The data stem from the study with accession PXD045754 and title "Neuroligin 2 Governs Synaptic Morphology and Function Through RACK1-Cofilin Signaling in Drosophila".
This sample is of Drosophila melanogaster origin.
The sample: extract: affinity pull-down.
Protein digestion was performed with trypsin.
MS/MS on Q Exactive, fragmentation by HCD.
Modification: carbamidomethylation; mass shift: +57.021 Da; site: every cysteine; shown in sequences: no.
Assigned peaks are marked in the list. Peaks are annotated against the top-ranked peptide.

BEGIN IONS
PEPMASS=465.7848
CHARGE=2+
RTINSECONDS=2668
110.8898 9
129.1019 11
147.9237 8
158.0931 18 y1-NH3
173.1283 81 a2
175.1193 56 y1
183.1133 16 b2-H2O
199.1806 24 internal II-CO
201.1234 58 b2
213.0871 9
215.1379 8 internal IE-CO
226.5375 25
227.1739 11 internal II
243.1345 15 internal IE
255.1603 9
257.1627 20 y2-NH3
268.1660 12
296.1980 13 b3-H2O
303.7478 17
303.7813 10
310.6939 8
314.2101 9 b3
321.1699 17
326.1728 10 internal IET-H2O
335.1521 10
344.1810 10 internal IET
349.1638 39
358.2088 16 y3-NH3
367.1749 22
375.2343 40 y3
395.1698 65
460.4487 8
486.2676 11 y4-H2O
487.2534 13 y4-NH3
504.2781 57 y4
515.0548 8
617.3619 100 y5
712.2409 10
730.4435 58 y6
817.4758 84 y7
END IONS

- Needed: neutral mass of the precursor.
  929.555 Da. Working: subtract the proton mass 1.00728 from the m/z, then multiply by 2.

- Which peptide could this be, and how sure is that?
  ISIIETVR (0.99)

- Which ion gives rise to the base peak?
  m/z: 617.3619 | Ion: y5 | Description: the last 5 residues (IETVR), charge 1+

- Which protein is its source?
  Bent, isoform F (bt, D1YSG0), residues 2963 to 2970.